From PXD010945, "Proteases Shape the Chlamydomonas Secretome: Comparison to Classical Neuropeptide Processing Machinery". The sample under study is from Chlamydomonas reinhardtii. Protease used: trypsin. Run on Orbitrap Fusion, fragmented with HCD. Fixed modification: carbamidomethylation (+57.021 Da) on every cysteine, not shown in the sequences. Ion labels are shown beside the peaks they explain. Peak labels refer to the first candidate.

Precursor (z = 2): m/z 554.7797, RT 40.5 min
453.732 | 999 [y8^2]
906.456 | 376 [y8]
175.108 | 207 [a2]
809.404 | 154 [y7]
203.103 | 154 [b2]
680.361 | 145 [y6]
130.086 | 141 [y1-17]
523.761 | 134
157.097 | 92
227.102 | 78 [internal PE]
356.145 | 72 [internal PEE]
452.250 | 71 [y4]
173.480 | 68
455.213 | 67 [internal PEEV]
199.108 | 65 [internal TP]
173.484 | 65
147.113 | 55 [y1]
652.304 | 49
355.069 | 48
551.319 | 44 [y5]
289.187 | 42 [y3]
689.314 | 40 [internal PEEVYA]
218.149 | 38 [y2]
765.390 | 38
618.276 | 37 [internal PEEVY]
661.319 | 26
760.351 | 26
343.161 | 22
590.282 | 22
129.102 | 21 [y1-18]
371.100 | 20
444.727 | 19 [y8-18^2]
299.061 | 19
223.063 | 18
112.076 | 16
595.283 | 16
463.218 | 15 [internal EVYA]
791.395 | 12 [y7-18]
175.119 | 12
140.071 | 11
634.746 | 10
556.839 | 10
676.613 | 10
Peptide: TTPEEVYAAK - 99%
Mods: none; Calculated mass: 1107.5448 Da; From protein: Dihydroorotase, mitochondrial (CHLRE_11g467550v5, A0A2K3D822); Residues: 128-137